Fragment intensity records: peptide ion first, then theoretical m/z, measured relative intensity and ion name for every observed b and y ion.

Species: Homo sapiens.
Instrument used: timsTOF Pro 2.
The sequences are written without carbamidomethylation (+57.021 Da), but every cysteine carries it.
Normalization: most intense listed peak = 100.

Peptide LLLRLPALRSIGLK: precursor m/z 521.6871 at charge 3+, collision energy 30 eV
317.218; 60 y3
477.808; 84 y9^2+
496.361; 30 b4
612.401; 70 y11^2+
652.432; 100 b12^2+
668.943; 75 y12^2+
708.974; 97 b13^2+
725.485; 70 y13^2+
777.535; 46 b7
890.619; 16 b8
954.609; 36 y9

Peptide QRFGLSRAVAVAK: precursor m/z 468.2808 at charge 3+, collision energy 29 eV
388.255; 33 y4
401.251; 12 y8^2+
423.241; 25 b7^2+
458.759; 35 b8^2+
489.257; 24 b4
508.293; 71 b9^2+
543.812; 51 b10^2+
559.838; 27 y11^2+
593.346; 100 b11^2+
628.865; 97 b12^2+
637.888; 32 y12^2+
801.494; 14 y8
1015.580; 15 b9
1086.617; 11 b10

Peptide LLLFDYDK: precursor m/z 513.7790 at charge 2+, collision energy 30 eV
227.175; 4 b2
262.140; 41 y2
340.259; 32 b3
425.203; 65 y3
540.230; 100 y4
687.298; 61 y5
800.383; 69 y6
913.467; 36 y7

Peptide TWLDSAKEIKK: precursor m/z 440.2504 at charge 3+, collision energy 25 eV
288.134; 41 b2
402.253; 85 y7^2+
459.766; 59 y8^2+
516.308; 92 y9^2+
517.334; 52 y4
609.348; 100 y10^2+
645.429; 45 y5
716.466; 32 y6
803.499; 24 y7
918.525; 67 y8
931.452; 42 b8
1031.609; 55 y9

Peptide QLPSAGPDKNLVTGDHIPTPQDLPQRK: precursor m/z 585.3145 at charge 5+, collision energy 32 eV
264.666; 59 y4^2+
321.208; 39 y5^2+
339.203; 72 b3
378.722; 44 y6^2+
426.235; 29 b4
431.272; 21 y3
447.738; 46 b9^2+
491.277; 100 y8^2+
497.272; 32 b5
528.325; 76 y4
541.801; 28 y9^2+
554.293; 21 b6
590.328; 76 y10^2+
641.409; 38 y5
646.870; 41 y11^2+
651.346; 37 b7
689.870; 44 b14^2+
715.399; 37 y12^2+
747.383; 29 b15^2+
756.436; 29 y6
772.913; 24 y13^2+
801.423; 28 y14^2+
851.947; 35 y15^2+
872.455; 31 b17^2+
884.495; 36 y7
901.481; 47 y16^2+
958.023; 53 y17^2+
981.548; 22 y8
1015.045; 44 y18^2+
1179.648; 42 y10
1493.759; 28 b15

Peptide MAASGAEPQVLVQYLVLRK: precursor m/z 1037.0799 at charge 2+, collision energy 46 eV
515.366; 47 y4
618.255; 10 b7
628.450; 31 y5
919.572; 40 y7
1018.641; 100 y8
1055.519; 21 b11
1131.725; 19 y9
1230.793; 39 y10

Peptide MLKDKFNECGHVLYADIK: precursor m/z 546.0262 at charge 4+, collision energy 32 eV
245.132; 19 b2
260.197; 74 y2
305.166; 40 y5^2+
373.227; 16 b3
375.224; 76 y3
382.212; 18 b6^2+
439.234; 23 b7^2+
446.261; 30 y4
479.771; 30 y8^2+
488.254; 50 b4
508.282; 22 y9^2+
583.770; 40 b9^2+
588.298; 84 y10^2+
609.324; 100 y5
612.281; 37 b10^2+
616.349; 30 b5
652.819; 30 y11^2+
680.810; 86 b11^2+
709.840; 21 y12^2+
722.408; 32 y6
730.345; 77 b12^2+
763.417; 21 b6
783.375; 49 y13^2+
786.887; 43 b13^2+
821.477; 36 y7
847.422; 20 y14^2+
868.418; 30 b14^2+
903.937; 23 b15^2+
904.935; 36 y15^2+
958.536; 24 y8
961.450; 30 b16^2+
968.983; 12 y16^2+
1006.503; 15 b8
1015.557; 18 y9
1166.533; 13 b9
1175.588; 13 y10
1223.555; 19 b10
1304.630; 2 y11
1418.673; 13 y12
1565.742; 12 y13

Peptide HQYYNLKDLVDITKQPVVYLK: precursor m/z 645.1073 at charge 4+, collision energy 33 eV
260.197; 48 y2
266.125; 82 b2
359.729; 80 y6^2+
423.260; 61 y3
429.188; 7 b3
474.240; 41 b7^2+
522.329; 38 y4
531.754; 91 b8^2+
588.296; 72 b9^2+
592.251; 51 b4
594.871; 76 y10^2+
621.397; 74 y5
637.830; 87 b10^2+
695.344; 43 b11^2+
701.919; 70 y12^2+
706.294; 72 b5
718.450; 100 y6
802.409; 43 b13^2+
815.974; 77 y14^2+
819.378; 56 b6
846.508; 37 y7
866.457; 60 b14^2+
880.022; 52 y15^2+
930.486; 79 b15^2+
947.473; 29 b7
974.603; 43 y8
979.013; 36 b16^2+
1028.547; 53 b17^2+
1078.081; 53 b18^2+
1175.584; 44 b9
1188.735; 20 y10
1402.830; 7 y12

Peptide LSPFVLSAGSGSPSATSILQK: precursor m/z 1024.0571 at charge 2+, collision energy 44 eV
388.255; 79 y3
501.340; 53 y4
544.313; 67 b5
588.372; 75 y5
657.397; 52 b6
689.419; 75 y6
744.429; 37 b7
760.456; 49 y7
815.466; 59 b8
847.488; 29 y8
944.541; 49 y9
959.520; 55 b10
1016.541; 48 b11
1031.573; 50 y10
1088.595; 51 y11
1103.573; 60 b12
1175.627; 72 y12
1232.648; 100 y13
1303.685; 35 y14
1390.717; 31 y15
1503.801; 27 y16

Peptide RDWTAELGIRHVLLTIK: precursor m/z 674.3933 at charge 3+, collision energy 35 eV
260.197; 90 y2
412.274; 51 y7^2+
474.329; 100 y4
559.262; 17 b4
599.820; 63 b10^2+
630.299; 42 b5
631.919; 61 y11^2+
668.349; 77 b11^2+
717.884; 61 b12^2+
759.342; 49 b6
774.426; 99 b13^2+
830.968; 58 b14^2+
881.492; 99 b15^2+
938.034; 78 b16^2+

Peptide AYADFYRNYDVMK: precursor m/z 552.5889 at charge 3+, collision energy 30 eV
278.153; 61 y2
306.145; 88 b3
377.222; 90 y3
421.172; 100 b4
544.763; 68 y8^2+
618.298; 80 y9^2+
675.811; 73 y10^2+
711.330; 86 y11^2+
731.304; 83 b6
792.861; 58 y12^2+
1088.519; 70 y8

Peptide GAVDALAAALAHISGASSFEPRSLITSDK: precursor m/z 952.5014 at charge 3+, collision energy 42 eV
343.161; 70 b4
349.172; 54 y3
414.198; 38 b5
450.219; 52 y4
527.282; 66 b6
598.320; 23 b7
669.357; 51 b8
740.394; 81 b9
797.907; 100 y15^2+
841.423; 46 y16^2+
853.478; 52 b10
897.965; 74 y17^2+
924.515; 36 b11
966.495; 82 y18^2+
1002.013; 68 y19^2+
1016.573; 70 y9
1061.574; 23 b12
1090.558; 42 b23^2+
1094.074; 61 y21^2+
1129.592; 49 y22^2+
1145.616; 70 y10
1165.111; 67 y23^2+
1221.653; 68 y24^2+
1257.172; 33 y25^2+
1297.682; 70 b27^2+
1318.711; 40 b15
1355.196; 71 b28^2+
1364.219; 37 y27^2+
1681.839; 19 y16

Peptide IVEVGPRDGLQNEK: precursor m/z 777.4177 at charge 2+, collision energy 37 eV
688.362; 46 y6
803.389; 100 y7
866.473; 80 b8
1113.565; 100 y10
1164.637; 99 b11

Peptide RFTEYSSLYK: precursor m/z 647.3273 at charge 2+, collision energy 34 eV
304.177; 100 b2
310.176; 92 y2
405.224; 59 b3
423.260; 100 y3
510.292; 63 y4
534.267; 68 b4
597.324; 93 y5
697.330; 59 b5
784.362; 35 b6
871.394; 68 b7
984.479; 77 b8
1147.542; 71 b9